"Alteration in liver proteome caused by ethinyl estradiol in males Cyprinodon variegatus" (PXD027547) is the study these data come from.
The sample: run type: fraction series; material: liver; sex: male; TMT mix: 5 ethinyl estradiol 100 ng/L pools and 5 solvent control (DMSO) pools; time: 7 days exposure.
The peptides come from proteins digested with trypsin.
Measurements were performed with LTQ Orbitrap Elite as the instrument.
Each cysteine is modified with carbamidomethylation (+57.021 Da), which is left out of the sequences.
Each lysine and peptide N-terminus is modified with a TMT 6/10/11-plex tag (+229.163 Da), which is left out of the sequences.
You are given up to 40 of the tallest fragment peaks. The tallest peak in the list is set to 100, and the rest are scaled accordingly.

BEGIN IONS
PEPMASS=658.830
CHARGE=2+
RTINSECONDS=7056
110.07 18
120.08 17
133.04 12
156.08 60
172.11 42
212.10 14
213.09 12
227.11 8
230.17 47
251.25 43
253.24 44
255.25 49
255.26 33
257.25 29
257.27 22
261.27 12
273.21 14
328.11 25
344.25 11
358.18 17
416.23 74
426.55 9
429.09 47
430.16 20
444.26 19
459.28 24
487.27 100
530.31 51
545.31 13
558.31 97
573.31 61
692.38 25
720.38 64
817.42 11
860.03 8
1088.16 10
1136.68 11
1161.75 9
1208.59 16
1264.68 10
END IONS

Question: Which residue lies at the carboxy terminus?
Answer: It is histidine (H).

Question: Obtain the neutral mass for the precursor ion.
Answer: The neutral mass is 1315.645 Da, from (m/z − 1.00728) × 2.

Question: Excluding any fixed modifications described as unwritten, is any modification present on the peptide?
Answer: No, none.

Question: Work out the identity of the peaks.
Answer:
156.08,y1 +H
227.11,y2 +A
444.26,b2 +VD
573.31,b3 +E
720.38,b4 +F
817.42,b5 +P
545.31,a3
692.38,a4
110.07,immonium H
120.08,immonium F
133.04,immonium C(cam)
230.17,tag ion

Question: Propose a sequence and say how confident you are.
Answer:
* VDEFPLCAH | high, 99%

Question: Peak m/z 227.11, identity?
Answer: The identity of the m/z 227.11 peak is y2: the last 2 residues (AH), charge 1+.

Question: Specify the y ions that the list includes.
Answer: y1 and y2.

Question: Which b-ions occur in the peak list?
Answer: b2, b3, b4 and b5.

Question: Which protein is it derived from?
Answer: Ribosomal protein L10 (A0A3Q2E1S8), residues 43 to 51.